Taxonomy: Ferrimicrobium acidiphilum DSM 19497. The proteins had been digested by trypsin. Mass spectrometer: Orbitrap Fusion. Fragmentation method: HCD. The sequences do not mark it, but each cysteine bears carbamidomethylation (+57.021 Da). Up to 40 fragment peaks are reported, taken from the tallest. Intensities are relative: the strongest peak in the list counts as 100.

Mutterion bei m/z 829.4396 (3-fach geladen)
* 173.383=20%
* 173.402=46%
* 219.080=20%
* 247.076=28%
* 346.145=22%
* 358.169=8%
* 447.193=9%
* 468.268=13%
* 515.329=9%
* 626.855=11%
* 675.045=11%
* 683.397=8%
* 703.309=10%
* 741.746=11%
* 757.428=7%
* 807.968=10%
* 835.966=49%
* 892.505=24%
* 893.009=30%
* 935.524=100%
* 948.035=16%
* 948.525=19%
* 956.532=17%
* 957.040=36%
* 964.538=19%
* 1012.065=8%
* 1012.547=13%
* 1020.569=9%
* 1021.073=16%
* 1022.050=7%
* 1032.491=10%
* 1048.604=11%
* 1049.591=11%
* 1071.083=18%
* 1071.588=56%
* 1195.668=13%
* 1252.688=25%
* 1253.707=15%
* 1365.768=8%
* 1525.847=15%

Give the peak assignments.
ion	m/z
a2	219.080
b2	247.076
b3	346.145
b4	447.193
y7++	468.268
y4	515.329
y10++	626.855
y11++	683.397
b6	703.309
y14++	835.966
y15++	892.505
y15++ isotope	893.009
y7	935.524
y16-NH3++	948.035
y16++	956.532
y16++ isotope	957.040
y17-NH3++	1012.065
y17++	1020.569
y17++ isotope	1021.073
y8	1048.604
y18++	1071.083
y9	1195.668
y10	1252.688
y11	1365.768

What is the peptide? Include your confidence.
DMVTQQLGTFLGFIPHWNIIR (99%)

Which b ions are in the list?
b2, b3, b4 and b6.

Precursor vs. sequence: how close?
The computed m/z is 829.4386; the error is therefore +1.2 ppm.

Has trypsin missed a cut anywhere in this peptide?
None.

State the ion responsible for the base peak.
The ion y7 gives the peak at m/z 935.524; it corresponds to the last 7 residues (PHWNIIR), charge 1+.